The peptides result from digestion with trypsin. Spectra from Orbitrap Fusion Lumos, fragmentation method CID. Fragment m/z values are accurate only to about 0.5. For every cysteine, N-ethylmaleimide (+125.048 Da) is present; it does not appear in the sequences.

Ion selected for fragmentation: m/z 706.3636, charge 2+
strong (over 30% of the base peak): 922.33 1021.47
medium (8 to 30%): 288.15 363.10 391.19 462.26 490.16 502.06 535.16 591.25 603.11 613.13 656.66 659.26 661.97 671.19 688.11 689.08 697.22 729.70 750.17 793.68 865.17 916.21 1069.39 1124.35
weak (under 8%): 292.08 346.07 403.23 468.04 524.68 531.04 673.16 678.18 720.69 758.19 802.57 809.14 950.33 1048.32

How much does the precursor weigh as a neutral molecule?
A neutral mass of 1410.713 Da follows from (m/z − 1.00728) × 2.

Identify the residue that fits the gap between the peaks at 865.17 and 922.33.
The distance between the peaks is 57.16, which fits the residue mass of glycine (G), 57.02.

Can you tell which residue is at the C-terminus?
Arginine, symbol R.

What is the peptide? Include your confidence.
VSGFVGDFTVDIR
Estimated probability: 99%

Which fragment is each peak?
y2 at 288.15, a4 at 363.10, b4 at 391.19, y3 at 403.23, b5 at 490.16, y4 at 502.06, y5 at 603.11, y11++ at 613.13, y12++ at 656.66, b7 at 661.97, prec-H2O++ at 697.22, y6 at 750.17, b8 at 809.14, y7 at 865.17, y8 at 922.33, y9 at 1021.47, b11 at 1124.35

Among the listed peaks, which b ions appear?
b4, b5, b7, b8 and b11.

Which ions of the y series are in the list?
y2, y3, y4, y5, y6, y7, y8, y9, y11 and y12.